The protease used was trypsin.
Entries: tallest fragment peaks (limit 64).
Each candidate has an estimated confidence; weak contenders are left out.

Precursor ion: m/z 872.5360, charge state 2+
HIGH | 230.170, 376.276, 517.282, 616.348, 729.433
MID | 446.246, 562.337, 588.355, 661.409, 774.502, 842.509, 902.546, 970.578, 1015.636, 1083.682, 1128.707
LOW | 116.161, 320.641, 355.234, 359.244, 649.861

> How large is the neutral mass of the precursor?
1743.057 Da. Working: subtract the proton mass 1.00728 from the m/z, then multiply by 2.

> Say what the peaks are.
376.276,y1 +K[+229.1629]
562.337,y3 +AD
661.409,y4 +V
774.502,y5 +L
902.546,y6 +Q
1015.636,y7 +L
1128.707,y8 +L
446.246,b2 +[+229.1629]-SE
517.282,b3 +A
616.348,b4 +V
729.433,b5 +L
842.509,b6 +L
970.578,b7 +Q
1083.682,b8 +L
359.244,y1-17
588.355,a4
355.234,int(LLQ)
230.170,whole tag

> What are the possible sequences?
[+229.1629]-SEAVLLQLVADK[+229.1629] - 0.99

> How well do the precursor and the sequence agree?
Calc. m/z 872.5347, error +1.5 ppm.